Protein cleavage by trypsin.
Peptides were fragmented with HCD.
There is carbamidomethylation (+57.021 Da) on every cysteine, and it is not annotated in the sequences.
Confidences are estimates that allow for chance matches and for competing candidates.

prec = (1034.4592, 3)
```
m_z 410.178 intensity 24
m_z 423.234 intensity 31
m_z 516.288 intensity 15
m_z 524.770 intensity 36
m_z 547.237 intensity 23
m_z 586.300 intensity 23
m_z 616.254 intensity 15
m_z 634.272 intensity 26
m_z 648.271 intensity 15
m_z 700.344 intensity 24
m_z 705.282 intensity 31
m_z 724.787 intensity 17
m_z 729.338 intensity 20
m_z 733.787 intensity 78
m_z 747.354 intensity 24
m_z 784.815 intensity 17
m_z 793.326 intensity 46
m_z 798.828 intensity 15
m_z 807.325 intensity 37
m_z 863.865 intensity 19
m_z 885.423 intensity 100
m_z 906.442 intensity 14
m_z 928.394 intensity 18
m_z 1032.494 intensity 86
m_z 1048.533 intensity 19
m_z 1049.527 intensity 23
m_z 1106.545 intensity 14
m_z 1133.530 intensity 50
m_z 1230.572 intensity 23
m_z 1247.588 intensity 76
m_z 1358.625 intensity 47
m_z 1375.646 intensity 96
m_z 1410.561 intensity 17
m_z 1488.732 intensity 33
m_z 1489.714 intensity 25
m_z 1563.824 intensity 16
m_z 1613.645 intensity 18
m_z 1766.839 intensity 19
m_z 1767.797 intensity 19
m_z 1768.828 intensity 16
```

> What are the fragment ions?
423.234 y3 +TFR, 586.300 y4 +Y, 700.344 y5 +N, 885.423 y7 +GQ, 1032.494 y8 +F, 1133.530 y9 +T, 1247.588 y10 +N, 1375.646 y11 +Q, 1488.732 y12 +I, 410.178 b4, 547.237 b5 +H, 634.272 b6 +S, 747.354 b7 +I, 705.282 b13²⁺, 733.787 b14²⁺ +G, 1613.645 b15 +F, 807.325 b15²⁺, 863.865 b16²⁺ +I, 1230.572 y10-NH3, 1358.625 y11-NH3, 616.254 b6-H2O, 729.338 b7-H2O, 724.787 b14-H2O²⁺

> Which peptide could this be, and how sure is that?
#1 SGHQHSIGSNECDGFIQNTFGQNYTFR, probability 0.99